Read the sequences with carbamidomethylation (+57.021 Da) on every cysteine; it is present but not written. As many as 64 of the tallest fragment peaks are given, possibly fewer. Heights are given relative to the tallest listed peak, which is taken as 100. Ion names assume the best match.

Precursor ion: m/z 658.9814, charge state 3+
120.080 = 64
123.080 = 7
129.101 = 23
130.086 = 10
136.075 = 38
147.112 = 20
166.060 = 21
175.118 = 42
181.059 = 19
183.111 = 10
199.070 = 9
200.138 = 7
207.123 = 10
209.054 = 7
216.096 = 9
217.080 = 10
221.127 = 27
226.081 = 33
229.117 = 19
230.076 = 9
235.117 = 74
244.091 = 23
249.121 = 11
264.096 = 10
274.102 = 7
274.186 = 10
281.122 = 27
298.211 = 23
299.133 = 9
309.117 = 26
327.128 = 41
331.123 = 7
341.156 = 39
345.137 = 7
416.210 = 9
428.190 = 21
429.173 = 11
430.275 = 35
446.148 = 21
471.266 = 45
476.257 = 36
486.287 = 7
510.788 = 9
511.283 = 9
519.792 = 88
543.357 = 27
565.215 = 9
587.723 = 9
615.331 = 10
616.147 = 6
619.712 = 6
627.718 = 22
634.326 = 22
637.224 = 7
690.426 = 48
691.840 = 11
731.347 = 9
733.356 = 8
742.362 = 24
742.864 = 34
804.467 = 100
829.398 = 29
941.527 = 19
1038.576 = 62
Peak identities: {"120.080": "immonium F", "175.118": "y(1)", "199.070": "int(TD-H2O)", "207.123": "int(PH-CO)", "216.096": "a(2)", "217.080": "int(TD)", "221.127": "int(TF-CO)", "226.081": "b(2)-H2O", "230.076": "int(DN)", "235.117": "int(PH)", "244.091": "b(2)", "249.121": "int(TF)", "274.186": "y(2)", "327.128": "b(3)-H2O", "331.123": "int(TDN)", "345.137": "b(3)", "430.275": "y(4)", "446.148": "int(TDND)", "471.266": "y(8) 2+", "511.283": "y(9)-NH3 2+", "519.792": "y(9) 2+", "543.357": "y(5)", "634.326": "y(11) 2+", "690.426": "y(6)", "691.840": "y(12) 2+", "733.356": "y(13)-H2O 2+", "742.362": "y(13) 2+", "742.864": "y(13) 2+ iso1", "804.467": "y(7)", "941.527": "y(8)", "1038.576": "y(9)"}
Putative peptide: ENTFTDNDPHNFLGVVR
ID confidence: 99%
PTMs: none
Theoretical neutral mass: 1973.9232 Da
Explained intensity: 64%
Cleavages seen: 13 of 16
Protein match: Vacuolar cation-transporting ATPase YPK9 (YPK9, Q12697)
Species: Saccharomyces cerevisiae
Order taken from the database: E1-N2, N7-D8, G14-V15

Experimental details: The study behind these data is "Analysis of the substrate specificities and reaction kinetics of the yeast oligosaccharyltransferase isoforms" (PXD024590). Sample source (organism): Saccharomyces cerevisiae. Experimental condition: strain: BY4742 derivative; material: purified oligosaccharyltransferase complex; genotype: OST3 complex only (ost6 deletion, OST3 overexpression, OST4-1D4 tag); extract: tryptic peptides, EndoH deglycosylated. Digested with trypsin. Note that the data were acquired on Q Exactive with HCD fragmentation.